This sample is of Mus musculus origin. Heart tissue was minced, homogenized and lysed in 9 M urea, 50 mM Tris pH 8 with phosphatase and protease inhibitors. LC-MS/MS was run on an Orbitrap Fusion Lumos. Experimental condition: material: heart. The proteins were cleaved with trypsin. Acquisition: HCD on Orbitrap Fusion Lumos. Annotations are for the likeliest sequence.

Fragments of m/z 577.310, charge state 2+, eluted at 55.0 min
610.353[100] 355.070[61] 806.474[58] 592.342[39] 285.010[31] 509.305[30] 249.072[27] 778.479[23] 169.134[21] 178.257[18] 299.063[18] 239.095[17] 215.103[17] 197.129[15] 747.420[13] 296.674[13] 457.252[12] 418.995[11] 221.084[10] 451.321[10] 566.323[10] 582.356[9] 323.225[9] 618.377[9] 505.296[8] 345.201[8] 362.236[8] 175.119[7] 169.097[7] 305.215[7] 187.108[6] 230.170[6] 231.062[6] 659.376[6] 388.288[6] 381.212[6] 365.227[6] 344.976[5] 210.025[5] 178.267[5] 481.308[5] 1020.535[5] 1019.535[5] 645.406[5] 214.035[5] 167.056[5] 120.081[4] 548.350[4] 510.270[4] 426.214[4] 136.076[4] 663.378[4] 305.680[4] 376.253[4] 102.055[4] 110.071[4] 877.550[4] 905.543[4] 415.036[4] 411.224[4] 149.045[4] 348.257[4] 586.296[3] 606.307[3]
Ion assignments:
- y2 +DD, 249.072
- b1 +(+304.21)-G, 362.236
- b2 +F, 509.305
- b3 +T, 610.353
- b5 +PV, 806.474
- b6 +V, 905.543
- y2-18, 231.062
- b3-18, 592.342
- a2, 481.308
- a3, 582.356
- a5, 778.479
- a6, 877.550
- PVVD internal, 411.224
- F immonium, 120.081
- whole tag, 305.215
Shortlist:
- (+304.21)-GFTPVVDD | 0.95
PTMs: a TMTpro tag on the N-terminus
Molecular formula: C46[13C]7H81N9[15N]2O17
Calculated mass: 1152.5987 Da
Share of listed intensity explained: 42%
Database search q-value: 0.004
Protein: LIM zinc-binding domain-containing Nebulette (Nebl, Q9DC07)
Residues: 133-140
Organism: Mus musculus
Precursor neutral mass: 1152.605 Da